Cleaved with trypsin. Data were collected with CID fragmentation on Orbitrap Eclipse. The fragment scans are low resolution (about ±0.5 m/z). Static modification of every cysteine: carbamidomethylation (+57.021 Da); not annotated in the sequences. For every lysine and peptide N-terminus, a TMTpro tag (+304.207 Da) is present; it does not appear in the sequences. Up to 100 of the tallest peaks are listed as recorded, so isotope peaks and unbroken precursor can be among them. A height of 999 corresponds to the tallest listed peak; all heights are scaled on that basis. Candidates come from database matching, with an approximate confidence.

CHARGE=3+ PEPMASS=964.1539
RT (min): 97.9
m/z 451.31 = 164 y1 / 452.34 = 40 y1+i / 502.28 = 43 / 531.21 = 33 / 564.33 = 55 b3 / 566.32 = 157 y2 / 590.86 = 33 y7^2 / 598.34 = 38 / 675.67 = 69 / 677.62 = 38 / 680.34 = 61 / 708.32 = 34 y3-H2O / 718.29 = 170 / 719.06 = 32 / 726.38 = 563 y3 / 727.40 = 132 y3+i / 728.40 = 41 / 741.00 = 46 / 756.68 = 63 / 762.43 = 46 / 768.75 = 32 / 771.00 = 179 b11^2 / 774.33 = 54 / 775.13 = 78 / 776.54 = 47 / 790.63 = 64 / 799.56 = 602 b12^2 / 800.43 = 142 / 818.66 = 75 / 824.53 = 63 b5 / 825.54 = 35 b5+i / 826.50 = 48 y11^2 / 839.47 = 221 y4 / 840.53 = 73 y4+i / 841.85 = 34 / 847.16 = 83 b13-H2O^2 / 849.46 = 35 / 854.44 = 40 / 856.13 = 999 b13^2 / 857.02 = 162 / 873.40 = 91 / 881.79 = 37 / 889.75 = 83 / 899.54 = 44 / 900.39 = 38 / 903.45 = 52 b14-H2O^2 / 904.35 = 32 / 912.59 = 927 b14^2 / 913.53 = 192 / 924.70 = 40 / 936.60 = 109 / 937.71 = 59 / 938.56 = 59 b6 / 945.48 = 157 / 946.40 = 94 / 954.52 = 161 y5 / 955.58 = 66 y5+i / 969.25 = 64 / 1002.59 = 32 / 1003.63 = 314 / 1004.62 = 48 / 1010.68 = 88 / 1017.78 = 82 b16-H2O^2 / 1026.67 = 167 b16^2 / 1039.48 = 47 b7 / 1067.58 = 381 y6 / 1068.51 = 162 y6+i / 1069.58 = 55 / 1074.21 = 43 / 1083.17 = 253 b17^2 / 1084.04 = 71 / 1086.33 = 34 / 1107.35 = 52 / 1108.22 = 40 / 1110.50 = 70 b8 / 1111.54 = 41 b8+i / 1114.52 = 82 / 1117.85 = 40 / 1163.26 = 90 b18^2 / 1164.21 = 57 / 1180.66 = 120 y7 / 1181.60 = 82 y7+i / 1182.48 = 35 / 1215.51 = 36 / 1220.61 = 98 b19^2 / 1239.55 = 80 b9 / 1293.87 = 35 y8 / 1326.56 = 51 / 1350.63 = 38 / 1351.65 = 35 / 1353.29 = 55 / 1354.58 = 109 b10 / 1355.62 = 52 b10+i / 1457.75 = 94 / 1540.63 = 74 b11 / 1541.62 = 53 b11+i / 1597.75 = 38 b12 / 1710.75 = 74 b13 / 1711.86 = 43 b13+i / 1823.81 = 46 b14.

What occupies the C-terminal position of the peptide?
K (lysine).

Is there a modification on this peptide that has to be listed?
No reportable modification.

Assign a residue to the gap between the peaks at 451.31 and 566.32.
Here the gap is 115.01, a match for aspartate (D) with its residue mass of 115.03.

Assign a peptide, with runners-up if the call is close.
{"ATSEMNTAEDWGLILDICDK": 0.99}

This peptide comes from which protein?
Signal transducing adapter molecule 1 (STAM, Q92783), residues 16 to 35.